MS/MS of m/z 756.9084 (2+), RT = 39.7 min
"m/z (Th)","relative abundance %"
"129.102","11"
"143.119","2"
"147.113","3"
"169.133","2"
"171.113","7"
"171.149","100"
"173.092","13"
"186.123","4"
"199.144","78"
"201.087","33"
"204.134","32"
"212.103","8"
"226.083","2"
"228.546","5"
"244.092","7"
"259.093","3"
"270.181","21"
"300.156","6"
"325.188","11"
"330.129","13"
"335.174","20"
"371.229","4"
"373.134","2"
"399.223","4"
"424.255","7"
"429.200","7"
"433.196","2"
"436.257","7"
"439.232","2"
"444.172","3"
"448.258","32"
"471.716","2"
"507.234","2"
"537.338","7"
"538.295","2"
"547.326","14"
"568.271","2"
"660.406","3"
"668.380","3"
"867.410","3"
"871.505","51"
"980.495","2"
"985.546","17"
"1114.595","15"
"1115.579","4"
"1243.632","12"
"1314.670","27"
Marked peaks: 171.149 (a2), 199.144 (b2), 871.505 (y8), 201.087 (internal AE), 204.134 (y2), 448.258 (y4), 1314.670 (y12), 270.181 (b3), 335.174 (y3), 985.546 (y9), 1114.595 (y10), 547.326 (y5), 173.092 (internal AE-CO), 330.129 (internal AEE), 1243.632 (y11), 129.102 (y1-H2O), 325.188 (internal PNL), 212.103 (internal NP), 171.113 (internal VA), 424.255 (internal PNLV), 436.257 (y8 2+), 537.338 (internal PNLVL), 429.200 (internal VAEE), 244.092 (internal EN), 300.156 (internal VAE), 399.223 (b4), 186.123 (y2-H2O), 371.229 (a4), 147.113 (y1), 259.093 (internal EE), 660.406 (y6), 444.172 (internal AEEN), 668.380 (internal PNLVLM), 439.232 (internal NPNL), 373.134 (internal EEN), 226.083 (internal EN-H2O), 143.119 (internal VA-CO)
Assignment: VVAEENPNLVLMGK
Probability correct: 99%
Also possible: n/a
Modifications: none
Elemental formula: C66H113N17O21S
Error: +0.3 ppm
Matched intensity: 96%
Bond coverage: 11 of 13
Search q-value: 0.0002
Precursor neutral mass: 1511.802 Da
Cleavage: one end was not made by the enzyme

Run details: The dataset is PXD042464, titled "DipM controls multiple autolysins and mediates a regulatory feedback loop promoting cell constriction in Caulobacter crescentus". The sample derives from Caulobacter vibrioides. The sample: strain: NA1000 derivative; material: cells; extract: anti-FLAG co-immunoprecipitation after formaldehyde crosslinking. The digest was prepared with trypsin. Note that the data were acquired on Q Exactive Plus with HCD fragmentation.